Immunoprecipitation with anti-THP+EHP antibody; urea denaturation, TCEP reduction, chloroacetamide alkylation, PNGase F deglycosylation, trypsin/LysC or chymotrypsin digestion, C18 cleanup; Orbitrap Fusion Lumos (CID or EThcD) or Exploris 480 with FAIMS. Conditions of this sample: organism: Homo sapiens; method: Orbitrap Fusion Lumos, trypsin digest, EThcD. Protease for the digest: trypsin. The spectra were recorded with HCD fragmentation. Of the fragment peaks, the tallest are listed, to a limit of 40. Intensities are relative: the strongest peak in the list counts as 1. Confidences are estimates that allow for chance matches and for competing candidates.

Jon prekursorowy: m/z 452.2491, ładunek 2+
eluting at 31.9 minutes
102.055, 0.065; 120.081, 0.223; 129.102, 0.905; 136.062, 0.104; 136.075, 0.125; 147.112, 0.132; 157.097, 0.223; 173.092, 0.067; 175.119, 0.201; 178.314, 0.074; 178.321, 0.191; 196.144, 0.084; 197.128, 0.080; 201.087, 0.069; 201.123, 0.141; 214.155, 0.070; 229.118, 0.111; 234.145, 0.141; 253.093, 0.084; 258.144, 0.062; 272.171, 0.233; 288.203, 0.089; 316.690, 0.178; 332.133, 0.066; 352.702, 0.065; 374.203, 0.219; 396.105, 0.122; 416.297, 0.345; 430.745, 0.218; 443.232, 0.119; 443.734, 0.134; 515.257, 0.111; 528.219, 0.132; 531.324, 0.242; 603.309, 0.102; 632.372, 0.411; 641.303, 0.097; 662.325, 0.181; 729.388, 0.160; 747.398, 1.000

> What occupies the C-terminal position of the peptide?
Arginine [R].

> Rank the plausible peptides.
[Carbamyl]-IDTDKIR 85%

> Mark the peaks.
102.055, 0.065 [?]; 120.081, 0.223 [?]; 129.102, 0.905 [a1]; 136.062, 0.104 [?]; 136.075, 0.125 [?]; 147.112, 0.132 [?]; 157.097, 0.223 [b1]; 173.092, 0.067 [?]; 175.119, 0.201 [y1]; 178.314, 0.074 [?]; 178.321, 0.191 [?]; 196.144, 0.084 [?]; 197.128, 0.080 [?]; 201.087, 0.069 [?]; 201.123, 0.141 [?]; 214.155, 0.070 [?]; 229.118, 0.111 [?]; 234.145, 0.141 [?]; 253.093, 0.084 [?]; 258.144, 0.062 [?]; 272.171, 0.233 [?]; 288.203, 0.089 [y2]; 316.690, 0.178 [y5++]; 332.133, 0.066 [?]; 352.702, 0.065 [?]; 374.203, 0.219 [y6++]; 396.105, 0.122 [?]; 416.297, 0.345 [y3]; 430.745, 0.218 [?]; 443.232, 0.119 [?]; 443.734, 0.134 [parent-NH3++]; 515.257, 0.111 [?]; 528.219, 0.132 [?]; 531.324, 0.242 [y4]; 603.309, 0.102 [?]; 632.372, 0.411 [y5]; 641.303, 0.097 [?]; 662.325, 0.181 [?]; 729.388, 0.160 [?]; 747.398, 1.000 [y6]

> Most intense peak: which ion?
The peak at m/z 747.398 is assigned to y6, which represents the last 6 residues (DTDKIR), charge 1+.

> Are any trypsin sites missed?
Missed cleavages: 1; C-terminal to K5.

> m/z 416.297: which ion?
Peak at m/z 416.297, assigned y3: the last 3 residues (KIR), charge 1+.

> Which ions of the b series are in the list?
b1.